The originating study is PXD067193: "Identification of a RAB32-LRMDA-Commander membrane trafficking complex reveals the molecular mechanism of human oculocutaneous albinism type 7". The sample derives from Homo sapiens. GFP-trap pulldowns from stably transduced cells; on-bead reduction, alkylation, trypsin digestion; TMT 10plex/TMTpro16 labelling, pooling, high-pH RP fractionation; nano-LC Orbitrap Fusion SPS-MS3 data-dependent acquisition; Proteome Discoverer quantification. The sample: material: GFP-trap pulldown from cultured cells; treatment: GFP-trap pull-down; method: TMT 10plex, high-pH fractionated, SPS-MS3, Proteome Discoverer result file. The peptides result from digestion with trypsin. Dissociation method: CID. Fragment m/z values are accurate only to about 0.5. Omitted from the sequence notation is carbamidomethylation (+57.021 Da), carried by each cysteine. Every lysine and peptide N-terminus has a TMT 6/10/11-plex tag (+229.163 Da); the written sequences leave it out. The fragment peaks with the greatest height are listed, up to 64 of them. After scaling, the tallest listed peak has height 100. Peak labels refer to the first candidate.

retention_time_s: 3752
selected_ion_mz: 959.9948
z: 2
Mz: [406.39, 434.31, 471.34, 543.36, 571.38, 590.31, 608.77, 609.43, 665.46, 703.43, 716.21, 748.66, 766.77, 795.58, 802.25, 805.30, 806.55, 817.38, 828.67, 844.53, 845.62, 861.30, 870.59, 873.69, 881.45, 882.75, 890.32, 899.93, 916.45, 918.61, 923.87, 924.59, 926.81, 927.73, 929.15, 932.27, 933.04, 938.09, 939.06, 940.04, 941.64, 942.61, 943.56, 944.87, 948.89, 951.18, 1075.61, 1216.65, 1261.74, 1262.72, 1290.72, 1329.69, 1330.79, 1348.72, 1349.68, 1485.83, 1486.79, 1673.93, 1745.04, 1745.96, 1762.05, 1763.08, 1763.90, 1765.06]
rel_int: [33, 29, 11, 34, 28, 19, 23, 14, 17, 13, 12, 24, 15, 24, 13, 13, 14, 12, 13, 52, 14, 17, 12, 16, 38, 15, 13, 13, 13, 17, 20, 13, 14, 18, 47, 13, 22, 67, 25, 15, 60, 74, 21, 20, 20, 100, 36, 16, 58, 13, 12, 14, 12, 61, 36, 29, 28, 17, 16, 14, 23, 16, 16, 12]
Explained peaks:
prec-H2O++ 951.18
y14 1348.72
b7-H2O 941.64
y13 1261.74
b6 844.53
y11 1075.61
y14 isotope 1349.68
a3 543.36
a2 406.39
b2 434.31
y15 1485.83
y15 isotope 1486.79
b3 571.38
y6 590.31
b15 1673.93
b11++ 665.46
y9 873.69
b10 1216.65
b16 1745.04
b11 1329.69
b16 isotope 1745.96
b6 isotope 845.62
y13 isotope 1262.72
y7 703.43
b11 isotope 1330.79
y5-H2O 471.34
Assignment: GFHSGEDSGLITTAAAR (confidence 99%)
Chemical formula: C79[13C]4H132N23[15N]O28
Mass error: +0.2 ppm
Share of listed intensity explained: 50%
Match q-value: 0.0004
Species: Homo sapiens
Neutral mass: 1917.975 Da
Residues the ladder does not order: G1-F2, G5-E6, D7-S8, G9-L10, T12-A15